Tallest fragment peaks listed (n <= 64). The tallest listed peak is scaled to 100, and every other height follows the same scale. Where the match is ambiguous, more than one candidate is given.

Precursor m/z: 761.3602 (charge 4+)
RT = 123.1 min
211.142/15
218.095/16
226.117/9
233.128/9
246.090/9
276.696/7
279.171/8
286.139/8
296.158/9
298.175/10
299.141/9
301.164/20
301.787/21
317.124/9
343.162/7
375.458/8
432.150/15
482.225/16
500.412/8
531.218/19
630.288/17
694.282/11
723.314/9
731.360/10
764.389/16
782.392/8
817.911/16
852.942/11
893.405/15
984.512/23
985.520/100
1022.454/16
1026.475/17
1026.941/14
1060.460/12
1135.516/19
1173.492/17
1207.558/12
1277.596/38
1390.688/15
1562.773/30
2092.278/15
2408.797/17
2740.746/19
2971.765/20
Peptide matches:
* NMADVYPSLSEMAATALAALEEATKDSDK - fairly high
Mods: none
Calculated monoisotopic mass: 3041.4209 Da
Error: -3.0 ppm
Explained intensity: 38%
Bond coverage: 14 of 28
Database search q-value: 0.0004
From protein: Alkaline phosphatase (SMACR_01952, A0A8S8ZLL2)
Protein positions: 310-338
Species: Sordaria macrospora
Order not fixed by the main ion series: N1-M2, P7-L9, S10-M12, E22-K29
Assigned peaks: 218.095 = a(2); 246.090 = b(2); 286.139 = internal ADV; 298.175 = internal PSL; 317.124 = b(3); 432.150 = b(4); 531.218 = b(5); 694.282 = b(6); 731.360 = y(14)++; 852.942 = y(17)++; 893.405 = y(8); 1022.454 = y(9); 1026.475 = y(20)++; 1060.460 = b(10)-H2O; 1135.516 = y(10); 1277.596 = y(12); 1390.688 = y(13); 1562.773 = y(15)

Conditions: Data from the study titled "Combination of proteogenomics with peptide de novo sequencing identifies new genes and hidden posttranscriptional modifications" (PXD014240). Biological source: Sordaria macrospora. Sample details: strain: R19027 (wild type); genotype: wild type; genome: PRJNA391581; material: mycelium; time: 7 days; medium: BMM liquid medium; method: trypsin digestion, pH 8. Peptides were generated by digestion with trypsin.